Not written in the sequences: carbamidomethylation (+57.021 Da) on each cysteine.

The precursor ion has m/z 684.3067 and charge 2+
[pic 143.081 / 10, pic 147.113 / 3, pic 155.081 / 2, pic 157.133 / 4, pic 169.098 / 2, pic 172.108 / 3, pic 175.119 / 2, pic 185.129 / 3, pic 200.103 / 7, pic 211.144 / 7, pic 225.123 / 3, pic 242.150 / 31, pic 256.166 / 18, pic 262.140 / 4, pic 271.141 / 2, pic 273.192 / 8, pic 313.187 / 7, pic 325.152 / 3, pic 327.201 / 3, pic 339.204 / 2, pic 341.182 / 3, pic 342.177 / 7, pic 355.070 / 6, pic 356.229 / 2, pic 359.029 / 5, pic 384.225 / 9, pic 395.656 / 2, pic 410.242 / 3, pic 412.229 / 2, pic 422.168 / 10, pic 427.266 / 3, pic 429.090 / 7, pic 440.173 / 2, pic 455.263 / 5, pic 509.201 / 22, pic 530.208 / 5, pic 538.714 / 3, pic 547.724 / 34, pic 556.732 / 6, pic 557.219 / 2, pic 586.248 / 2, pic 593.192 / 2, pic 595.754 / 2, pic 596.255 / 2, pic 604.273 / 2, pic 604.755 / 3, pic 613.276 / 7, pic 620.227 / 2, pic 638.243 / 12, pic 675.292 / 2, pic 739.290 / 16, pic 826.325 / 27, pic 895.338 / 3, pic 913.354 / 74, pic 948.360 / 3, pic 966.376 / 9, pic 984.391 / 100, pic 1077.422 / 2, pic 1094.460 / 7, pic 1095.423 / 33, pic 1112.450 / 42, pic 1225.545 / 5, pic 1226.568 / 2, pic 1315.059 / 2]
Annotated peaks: 143.081 -> b2; 147.113 -> y1; 157.133 -> int(AI-CO); 172.108 -> int(QA-CO); 185.129 -> int(AI); 200.103 -> int(QA); 242.150 -> int(IQ); 256.166 -> b3; 262.140 -> y2; 313.187 -> int(AIQ); 356.229 -> a4; 384.225 -> b4; 422.168 -> y3; 427.266 -> a5; 455.263 -> b5; 509.201 -> y4; 547.724 -> y10-H2O(2+); 556.732 -> y10(2+); 604.273 -> y11-H2O(2+); 604.755 -> y11-NH3(2+); 613.276 -> y11(2+); 620.227 -> y5-H2O; 638.243 -> y5; 675.292 -> p-H2O(2+); 739.290 -> y6; 826.325 -> y7; 895.338 -> y8-H2O; 913.354 -> y8; 966.376 -> y9-H2O; 984.391 -> y9; 1095.423 -> y10-NH3; 1112.450 -> y10; 1225.545 -> y11
Candidate: AAIQASSTESCDK
Confidence in the match: 0.99
Modifications: only the fixed ones
Intensity explained: 83%
Observed mass: 1366.599 Da

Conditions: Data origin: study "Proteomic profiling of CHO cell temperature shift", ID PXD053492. organism=Cricetulus griseus. The sample: strain: CHO-K1 (monoclonal antibody producing); material: cells; medium: SFM-II; treatment: 37 °C (no shift). The sample was digested using trypsin. The spectra come from Orbitrap Eclipse, and fragmentation was by HCD.